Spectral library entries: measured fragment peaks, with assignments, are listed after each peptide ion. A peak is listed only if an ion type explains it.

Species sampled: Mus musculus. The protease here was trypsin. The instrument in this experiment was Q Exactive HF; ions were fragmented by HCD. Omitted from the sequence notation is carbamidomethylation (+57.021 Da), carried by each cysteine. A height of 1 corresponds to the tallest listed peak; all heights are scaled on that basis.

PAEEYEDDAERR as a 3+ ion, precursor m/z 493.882
136.075, 1.000 (imm(Y))
141.102, 0.376 (a2)
158.092, 0.109 (y1-NH3)
169.097, 0.206 (b2)
175.118, 0.325 (y1)
201.086, 0.108 (internal AE)
266.152, 0.182 (y4++)
323.666, 0.161 (y5++)
527.232, 0.168 (y8++)
531.294, 0.093 (y4)
591.753, 0.184 (y9++)
647.269, 0.103 (y10-H2O++)
656.274, 0.335 (y10++)
691.792, 0.709 (y11++)
Certainty: 0.99

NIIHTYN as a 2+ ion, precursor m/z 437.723
133.060, 0.653 (y1)
136.075, 0.829 (imm(Y))
200.138, 1.000 (a2)
228.133, 0.099 (b2)
334.186, 0.078 (internal IHT-H2O)
352.197, 0.209 (internal IHT)
517.201, 0.075 (y4-NH3)
534.228, 0.121 (y4)
629.302, 0.088 (y5-H2O)
630.288, 0.079 (y5-NH3)
647.313, 0.145 (y5)
Certainty: 0.85

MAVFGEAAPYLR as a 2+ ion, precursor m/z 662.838
120.080, 0.710 (imm(F))
136.075, 0.395 (imm(Y))
175.089, 0.496 (a2)
175.118, 0.543 (y1)
203.084, 1.000 (b2)
302.152, 0.355 (b3)
548.318, 0.296 (y4)
619.355, 0.194 (y5)
690.391, 0.369 (y6)
819.433, 0.175 (y7)
876.455, 0.837 (y8)
1023.522, 0.815 (y9)
Certainty: 0.99